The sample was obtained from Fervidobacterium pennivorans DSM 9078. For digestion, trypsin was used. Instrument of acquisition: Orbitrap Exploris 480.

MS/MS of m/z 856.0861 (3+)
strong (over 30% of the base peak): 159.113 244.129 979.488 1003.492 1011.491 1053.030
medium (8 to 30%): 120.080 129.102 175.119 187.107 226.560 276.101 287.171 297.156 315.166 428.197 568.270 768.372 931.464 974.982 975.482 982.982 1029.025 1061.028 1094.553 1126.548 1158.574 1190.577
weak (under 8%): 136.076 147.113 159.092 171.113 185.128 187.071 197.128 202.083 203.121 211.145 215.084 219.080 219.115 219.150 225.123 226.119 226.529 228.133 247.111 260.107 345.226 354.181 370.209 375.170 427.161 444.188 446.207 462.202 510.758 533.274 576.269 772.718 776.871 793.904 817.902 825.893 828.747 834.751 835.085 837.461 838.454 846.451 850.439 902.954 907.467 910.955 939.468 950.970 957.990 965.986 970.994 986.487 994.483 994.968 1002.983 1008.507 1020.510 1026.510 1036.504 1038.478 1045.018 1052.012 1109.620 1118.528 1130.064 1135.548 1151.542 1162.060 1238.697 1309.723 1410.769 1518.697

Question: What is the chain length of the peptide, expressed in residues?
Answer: Number of residues: 25.

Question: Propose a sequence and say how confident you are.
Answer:
  SVGAM[Oxidation]VGSGGIVAITDDRC[Carbamidomethyl]MVEVAR (99%)

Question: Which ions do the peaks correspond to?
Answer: a2+ 159.113, internal GI 171.113, y1+ 175.119, internal AI 185.128, b2+ 187.107, internal GSG 202.083, internal AM[Oxidation] 219.080, internal M[Oxidation]V-CO 219.115, b3-H2O+ 226.119, internal VGA 228.133, b3+ 244.129, internal M[Oxidation]V 247.111, internal GAM[Oxidation] 276.101, y5++ 287.171, b4-H2O+ 297.156, b4+ 315.166, y3+ 345.226, internal VGAM[Oxidation] 375.170, b5-H2O+ 444.188, b5+ 462.202, y8++ 510.758, y9++ 568.270, y13++ 768.372, y14++ 817.902, p-CH4SO+++ 834.751, p-CH4SO+++ M+1 835.085, y16++ 902.954, y17++ 931.464, y18-H2O++ 965.986, y18++ 974.982, y18++ M+1 975.482, y19-H2O++ 994.483, y19-NH3++ 994.968, y19++ 1003.492, y8+ 1020.510, b21-NH3++ 1038.478, y20++ 1053.030, y21++ 1126.548, y22-CH4SO++ 1130.064, y23-CH4SO++ 1158.574, y22++ 1162.060, y23++ 1190.577, y13-NH3+ 1518.697

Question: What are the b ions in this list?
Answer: b2, b3, b4 and b5.

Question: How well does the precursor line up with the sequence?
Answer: Calculated m/z 856.0856 implies an error of +0.6 ppm.